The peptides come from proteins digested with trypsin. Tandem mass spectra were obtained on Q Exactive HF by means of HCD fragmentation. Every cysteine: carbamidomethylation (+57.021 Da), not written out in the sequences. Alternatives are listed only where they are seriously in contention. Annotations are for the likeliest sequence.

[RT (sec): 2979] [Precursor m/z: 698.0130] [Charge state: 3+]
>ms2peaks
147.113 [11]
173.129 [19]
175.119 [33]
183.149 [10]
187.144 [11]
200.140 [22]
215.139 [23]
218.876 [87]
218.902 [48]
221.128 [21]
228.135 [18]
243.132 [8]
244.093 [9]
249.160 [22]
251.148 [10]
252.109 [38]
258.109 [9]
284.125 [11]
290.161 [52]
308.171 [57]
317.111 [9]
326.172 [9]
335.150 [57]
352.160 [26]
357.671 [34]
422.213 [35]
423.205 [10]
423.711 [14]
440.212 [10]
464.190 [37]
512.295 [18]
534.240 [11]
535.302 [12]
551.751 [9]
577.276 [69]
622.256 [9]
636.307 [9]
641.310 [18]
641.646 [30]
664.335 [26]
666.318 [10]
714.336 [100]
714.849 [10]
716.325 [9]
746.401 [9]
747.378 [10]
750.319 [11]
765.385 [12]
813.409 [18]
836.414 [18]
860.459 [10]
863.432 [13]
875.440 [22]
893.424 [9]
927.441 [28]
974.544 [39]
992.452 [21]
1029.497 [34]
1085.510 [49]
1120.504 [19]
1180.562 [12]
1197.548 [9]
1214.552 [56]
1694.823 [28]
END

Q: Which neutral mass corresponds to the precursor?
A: Neutral mass: 2091.017 Da; formula: (m/z − 1.00728) × 3.

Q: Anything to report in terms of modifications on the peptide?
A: No, there is none to report.

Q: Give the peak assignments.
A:
  714.336 y5+
  577.276 y4+
  308.171 b3+
  335.150 y2+
  1214.552 y10+
  290.161 b3-H2O+
  1085.510 y9+
  252.109 int HN
  464.190 y3+
  422.213 b4+
  357.671 y5++
  175.119 y1+
  641.646 y16+++ iso1
  927.441 y7+
  664.335 b6+
  215.139 int TI
  200.140 int NI-CO
  813.409 y6+
  641.310 y16+++
  228.135 int NI
  535.302 b5+
  765.385 b7+
  187.144 int TI-CO
  747.378 b7-H2O+
  251.148 int LH
  714.849 y12++
  860.459 b8-H2O+
  1197.548 y10-NH3+
  243.132 int IE

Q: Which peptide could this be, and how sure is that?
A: GLHNIETIEGTNVHLECR, 0.99